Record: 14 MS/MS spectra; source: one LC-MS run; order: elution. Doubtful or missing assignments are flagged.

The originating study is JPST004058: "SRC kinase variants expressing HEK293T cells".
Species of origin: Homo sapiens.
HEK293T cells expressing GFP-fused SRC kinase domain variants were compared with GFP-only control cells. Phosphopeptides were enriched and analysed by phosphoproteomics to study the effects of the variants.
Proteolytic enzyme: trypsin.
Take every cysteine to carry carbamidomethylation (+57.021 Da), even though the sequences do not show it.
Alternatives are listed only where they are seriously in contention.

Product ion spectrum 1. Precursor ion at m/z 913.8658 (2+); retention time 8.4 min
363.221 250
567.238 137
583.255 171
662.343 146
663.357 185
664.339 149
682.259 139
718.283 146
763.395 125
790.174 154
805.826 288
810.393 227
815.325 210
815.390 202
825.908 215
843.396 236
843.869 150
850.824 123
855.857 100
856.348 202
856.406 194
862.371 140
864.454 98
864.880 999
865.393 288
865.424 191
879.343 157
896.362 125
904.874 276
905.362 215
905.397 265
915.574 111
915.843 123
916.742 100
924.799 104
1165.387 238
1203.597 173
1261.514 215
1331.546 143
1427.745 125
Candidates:
1. KRDS(+79.97)DAGSS(+79.97)TPTTSTR [uncertain]
2. KRDS(+79.97)DAGS(+79.97)STPTTSTR [outside chance]
3. KRDS(+79.97)DAGSST(+79.97)PTTSTR [outside chance]
Observed mass: 1825.717 Da
Marked peaks under the best match: 864.880 = precursor-98^2, 904.874 = precursor-18^2, 1165.387 = b10, 905.362 = precursor-17^2, 879.343 = b8-18, 662.343 = y6, 682.259 = b5, 567.238 = b4, 763.395 = y7

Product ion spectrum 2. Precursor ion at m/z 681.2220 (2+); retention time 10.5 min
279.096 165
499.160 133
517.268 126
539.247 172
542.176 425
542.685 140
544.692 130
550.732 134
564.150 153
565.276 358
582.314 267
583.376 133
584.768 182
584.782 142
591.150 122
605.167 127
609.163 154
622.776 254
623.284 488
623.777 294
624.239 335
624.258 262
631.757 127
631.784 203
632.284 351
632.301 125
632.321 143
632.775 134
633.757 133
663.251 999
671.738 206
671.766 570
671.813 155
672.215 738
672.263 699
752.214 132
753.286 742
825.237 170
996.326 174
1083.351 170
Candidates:
1. YDSY(+79.97)ESCDSR [secure]
Error: +1.2 ppm
Intensity explained: 30%
Observed mass: 1360.429 Da
Marked peaks: 753.286 = y6, 672.215 = precursor-18^2, 542.176 = y8^2, 624.239 = y5, 996.326 = y7, 825.237 = b6, 1083.351 = y8, 279.096 = b2, 609.163 = b4, 591.150 = b4-18

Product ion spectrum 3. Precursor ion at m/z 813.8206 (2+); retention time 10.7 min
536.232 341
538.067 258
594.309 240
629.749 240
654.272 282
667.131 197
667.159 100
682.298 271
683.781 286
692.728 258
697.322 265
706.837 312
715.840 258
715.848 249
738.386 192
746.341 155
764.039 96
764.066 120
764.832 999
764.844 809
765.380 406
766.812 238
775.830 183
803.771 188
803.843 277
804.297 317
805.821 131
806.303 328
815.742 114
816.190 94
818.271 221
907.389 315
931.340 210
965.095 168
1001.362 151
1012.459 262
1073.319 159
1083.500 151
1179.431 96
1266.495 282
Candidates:
1. SSSVSSSAAS(+79.97)S(+79.97)PERK [outside chance]
2. SSSVSS(+79.97)SAASS(+79.97)PERK [outside chance]
3. S(+79.97)SSVSSSAASS(+79.97)PERK [outside chance]
4. SSSVSSS(+79.97)AASS(+79.97)PERK [outside chance]
Observed mass: 1625.627 Da
Marked peaks under the best match: 764.832 = precursor-98^2, 907.389 = y8-98, 1266.495 = y11, 931.340 = b10, 746.341 = b9-18, 1179.431 = y10

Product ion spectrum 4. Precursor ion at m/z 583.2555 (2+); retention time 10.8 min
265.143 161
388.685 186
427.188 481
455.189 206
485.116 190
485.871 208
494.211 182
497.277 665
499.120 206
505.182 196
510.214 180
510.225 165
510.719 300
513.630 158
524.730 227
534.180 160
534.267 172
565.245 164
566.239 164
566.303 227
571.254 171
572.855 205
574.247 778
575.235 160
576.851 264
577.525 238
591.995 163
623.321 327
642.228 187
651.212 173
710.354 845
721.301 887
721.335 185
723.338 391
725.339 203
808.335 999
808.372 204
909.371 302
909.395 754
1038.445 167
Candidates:
1. GAGATSGS(+79.97)PPAGR [probable]
Error: +3.4 ppm
Intensity explained: 26%
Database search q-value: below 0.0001
Observed mass: 1164.496 Da
Marked peaks: 710.354 = y8-98, 497.277 = y5, 427.188 = b6-18, 623.321 = y7-98, 909.371 = y9, 566.303 = y6-98, 455.189 = y9^2, 510.214 = y11-18^2

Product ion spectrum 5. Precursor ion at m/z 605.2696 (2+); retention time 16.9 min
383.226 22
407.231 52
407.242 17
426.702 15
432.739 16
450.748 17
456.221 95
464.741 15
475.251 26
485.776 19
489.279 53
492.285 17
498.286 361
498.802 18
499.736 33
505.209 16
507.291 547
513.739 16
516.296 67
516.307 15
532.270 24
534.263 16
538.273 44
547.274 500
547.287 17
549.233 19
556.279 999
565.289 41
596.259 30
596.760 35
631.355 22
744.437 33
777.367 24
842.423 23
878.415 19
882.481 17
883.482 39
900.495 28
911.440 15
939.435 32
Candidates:
1. LSS(+79.97)LRAS(+79.97)TSK [favoured]
2. LSS(+79.97)LRASTS(+79.97)K [outside chance]
3. LSS(+79.97)LRAST(+79.97)SK [outside chance]
Observed mass: 1208.525 Da
Marked peaks under the best match: 556.279 = precursor-98^2, 456.221 = y8-98^2, 596.760 = precursor-17^2, 744.437 = y7-98, 499.736 = y9-98^2, 596.259 = precursor-18^2, 475.251 = y5-98, 777.367 = b7-98, 842.423 = y7, 383.226 = b4-98, 631.355 = y6-98, 878.415 = b8-98, 505.209 = y8^2, 911.440 = y8-98

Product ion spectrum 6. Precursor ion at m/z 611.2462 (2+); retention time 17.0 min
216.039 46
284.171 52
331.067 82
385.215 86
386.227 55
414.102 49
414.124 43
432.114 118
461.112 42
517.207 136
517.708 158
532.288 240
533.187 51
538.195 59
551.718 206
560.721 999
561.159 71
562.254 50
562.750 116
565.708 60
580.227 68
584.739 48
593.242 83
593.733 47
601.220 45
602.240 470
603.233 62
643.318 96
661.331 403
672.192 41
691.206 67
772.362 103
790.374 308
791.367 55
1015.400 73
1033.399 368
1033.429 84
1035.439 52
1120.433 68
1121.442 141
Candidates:
1. TSY(+79.97)EEFTHK [secure]
Error: +2.3 ppm
Intensity explained: 78%
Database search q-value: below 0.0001
Observed mass: 1220.478 Da
Marked peaks: 560.721 = y8^2, 602.240 = precursor-18^2, 661.331 = y5, 1033.399 = y7, 790.374 = y6, 532.288 = y4, 551.718 = y8-18^2, 517.708 = y7^2 M+1, 517.207 = y7^2, 432.114 = b3, 772.362 = y6-18, 643.318 = y5-18, 385.215 = y3, 331.067 = internal SY(+79.97), 1015.400 = y7-18, 561.159 = b4, 1120.433 = y8, 538.195 = b8^2, 284.171 = y2, 562.254 = precursor-98^2, 414.102 = b3-18, 672.192 = b5-18

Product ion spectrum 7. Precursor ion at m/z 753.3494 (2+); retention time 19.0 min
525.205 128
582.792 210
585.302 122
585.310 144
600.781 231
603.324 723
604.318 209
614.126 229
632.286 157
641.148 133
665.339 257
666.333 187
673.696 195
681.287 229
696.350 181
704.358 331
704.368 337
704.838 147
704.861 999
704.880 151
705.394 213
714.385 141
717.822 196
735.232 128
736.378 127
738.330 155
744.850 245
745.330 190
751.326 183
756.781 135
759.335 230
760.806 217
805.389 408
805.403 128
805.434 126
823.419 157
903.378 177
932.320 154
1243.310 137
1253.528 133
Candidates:
1. RPPQADAS(+79.97)PPYAR [probable]
Error: +1.2 ppm
Intensity explained: 23%
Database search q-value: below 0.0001
Observed mass: 1504.684 Da
Marked peaks: 603.324 = y5, 805.389 = b8-98, 704.358 = precursor-98^2, 665.339 = b6, 903.378 = b8, 736.378 = b7

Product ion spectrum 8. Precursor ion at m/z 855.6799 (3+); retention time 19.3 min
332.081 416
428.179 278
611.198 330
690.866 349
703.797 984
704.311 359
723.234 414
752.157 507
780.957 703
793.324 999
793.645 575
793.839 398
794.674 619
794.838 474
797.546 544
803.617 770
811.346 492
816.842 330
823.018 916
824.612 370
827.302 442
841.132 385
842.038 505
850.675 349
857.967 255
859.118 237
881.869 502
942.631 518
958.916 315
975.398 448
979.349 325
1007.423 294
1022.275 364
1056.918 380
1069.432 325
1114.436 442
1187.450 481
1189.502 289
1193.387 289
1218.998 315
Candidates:
1. MGPSGGEGMEPERRDSQDGSSY(+79.97)R [uncertain]
Observed mass: 2564.018 Da
Marked peaks: 703.797 = y11^2, 823.018 = precursor-98^3, 1187.450 = b22-17^2, 975.398 = y16^2, 793.839 = b15^2, 816.842 = y13^2, 979.349 = y8, 428.179 = internal PSGGE

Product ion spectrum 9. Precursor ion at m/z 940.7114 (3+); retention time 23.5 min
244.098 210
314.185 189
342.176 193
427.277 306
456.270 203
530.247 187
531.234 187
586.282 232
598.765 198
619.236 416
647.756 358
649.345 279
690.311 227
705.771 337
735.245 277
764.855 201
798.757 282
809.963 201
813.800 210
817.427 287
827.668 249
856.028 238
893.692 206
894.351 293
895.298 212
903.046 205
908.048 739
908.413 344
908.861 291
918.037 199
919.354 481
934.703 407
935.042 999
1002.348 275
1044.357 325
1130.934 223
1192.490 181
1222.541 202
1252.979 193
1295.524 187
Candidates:
1. AAAAGLGHPAS(+79.97)PGGSEDGPPGS(+79.97)EEEDAAR [uncertain]
2. AAAAGLGHPASPGGS(+79.97)EDGPPGS(+79.97)EEEDAAR [outside chance]
Observed mass: 2819.112 Da
Marked peaks under the best match: 935.042 = precursor-17^3, 908.048 = precursor-98^3, 619.236 = y11^2, 934.703 = precursor-18^3, 647.756 = y12^2, 817.427 = b10, 649.345 = b8, 1002.348 = y19^2, 690.311 = y6, 598.765 = y12-98^2, 342.176 = b5

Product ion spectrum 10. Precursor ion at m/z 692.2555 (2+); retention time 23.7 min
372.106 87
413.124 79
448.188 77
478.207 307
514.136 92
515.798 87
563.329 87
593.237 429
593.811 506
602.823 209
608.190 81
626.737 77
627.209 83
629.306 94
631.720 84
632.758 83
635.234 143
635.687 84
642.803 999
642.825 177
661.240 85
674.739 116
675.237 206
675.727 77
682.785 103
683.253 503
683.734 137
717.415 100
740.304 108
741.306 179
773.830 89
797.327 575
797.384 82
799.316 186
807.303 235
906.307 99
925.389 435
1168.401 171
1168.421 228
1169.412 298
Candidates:
1. FVS(+79.97)M(+15.99)ETDSDEK [uncertain]
Observed mass: 1382.496 Da
Marked peaks: 683.253 = precursor-18^2, 593.237 = y5, 478.207 = y4, 683.734 = precursor-17^2, 906.307 = b7

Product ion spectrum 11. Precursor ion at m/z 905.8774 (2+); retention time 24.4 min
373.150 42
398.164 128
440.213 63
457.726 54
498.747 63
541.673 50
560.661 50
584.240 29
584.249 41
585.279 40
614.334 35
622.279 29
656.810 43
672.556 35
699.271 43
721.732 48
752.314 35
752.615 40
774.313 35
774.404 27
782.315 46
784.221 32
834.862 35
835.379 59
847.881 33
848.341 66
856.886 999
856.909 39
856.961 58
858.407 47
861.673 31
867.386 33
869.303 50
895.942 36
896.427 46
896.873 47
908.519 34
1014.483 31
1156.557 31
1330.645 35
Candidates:
1. (-17.03)-QNTAWDTETS(+79.97)PRGER [favoured]
2. (-17.03)-QNTAWDT(+79.97)ETSPRGER [outside chance]
3. (-17.03)-QNTAWDTET(+79.97)SPRGER [outside chance]
Observed mass: 1809.740 Da
Marked peaks under the best match: 856.886 = precursor-98^2, 398.164 = b4, 896.873 = precursor-18^2, 782.315 = b7-18, 699.271 = b6, 373.150 = internal AWD, 584.249 = b5, 614.334 = y5, 1014.483 = y9-98

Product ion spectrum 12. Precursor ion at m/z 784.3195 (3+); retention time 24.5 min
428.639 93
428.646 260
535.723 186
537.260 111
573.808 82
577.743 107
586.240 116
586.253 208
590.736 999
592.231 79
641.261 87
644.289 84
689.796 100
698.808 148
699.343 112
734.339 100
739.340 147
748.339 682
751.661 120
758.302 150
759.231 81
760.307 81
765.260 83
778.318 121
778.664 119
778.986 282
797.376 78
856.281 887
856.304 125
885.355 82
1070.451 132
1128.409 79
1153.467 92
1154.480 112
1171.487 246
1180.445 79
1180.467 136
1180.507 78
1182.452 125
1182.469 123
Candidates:
1. NHLS(+79.97)PQQGGATPQVPS(+79.97)PCCR [probable]
Error: -0.8 ppm
Intensity explained: 76%
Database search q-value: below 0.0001
Observed mass: 2349.937 Da
Marked peaks: 590.736 = y9^2, 856.281 = y6, 748.339 = b14^2, 428.646 = y6^2, 1171.487 = b11, 586.253 = b11^2, 535.723 = b10^2, 758.302 = y6-98, 698.808 = b13^2, 739.340 = b14-18^2, 1180.467 = y9, 1070.451 = b10, 778.318 = precursor-18^3, 751.661 = precursor-98^3, 1154.480 = b11-17, 699.343 = b14-98^2, 537.260 = b11-98^2, 577.743 = b11-17^2, 689.796 = b13-18^2, 1153.467 = b11-18, 641.261 = y10^2, 885.355 = b7, 759.231 = y5, 592.231 = y4

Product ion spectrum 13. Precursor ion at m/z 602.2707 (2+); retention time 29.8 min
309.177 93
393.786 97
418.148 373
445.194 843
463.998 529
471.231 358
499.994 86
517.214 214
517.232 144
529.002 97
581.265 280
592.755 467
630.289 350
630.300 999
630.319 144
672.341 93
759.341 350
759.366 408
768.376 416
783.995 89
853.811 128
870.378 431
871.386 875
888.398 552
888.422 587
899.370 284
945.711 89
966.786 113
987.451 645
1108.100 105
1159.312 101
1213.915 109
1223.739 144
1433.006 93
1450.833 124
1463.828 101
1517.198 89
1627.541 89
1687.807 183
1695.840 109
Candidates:
1. DTVEEIVY(+79.97)R [secure]
Error: +4.0 ppm
Intensity explained: 38%
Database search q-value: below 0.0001
Observed mass: 1202.527 Da
Marked peaks: 630.300 = y4, 445.194 = b4, 987.451 = y7, 870.378 = y6-18, 768.376 = b7-18, 418.148 = y2, 759.341 = y5, 517.214 = y3

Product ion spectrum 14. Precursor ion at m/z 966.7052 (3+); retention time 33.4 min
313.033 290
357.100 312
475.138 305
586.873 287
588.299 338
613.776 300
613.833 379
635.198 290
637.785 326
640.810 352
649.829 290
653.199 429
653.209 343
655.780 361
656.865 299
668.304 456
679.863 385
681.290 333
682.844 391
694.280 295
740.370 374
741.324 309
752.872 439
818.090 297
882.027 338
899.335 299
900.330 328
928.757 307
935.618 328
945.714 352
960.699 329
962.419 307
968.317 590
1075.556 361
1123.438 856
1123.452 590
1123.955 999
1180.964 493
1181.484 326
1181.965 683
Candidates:
1. DGDSYDPY(+79.97)DFSDTEEEM(+15.99)PQVHTPK [uncertain]
Observed mass: 2897.094 Da
Marked peaks: 1123.955 = y18^2 M+1, 1123.452 = y18^2, 1180.964 = y19^2, 653.209 = b6, 960.699 = precursor-18^3, 357.100 = b4-18, 635.198 = b6-18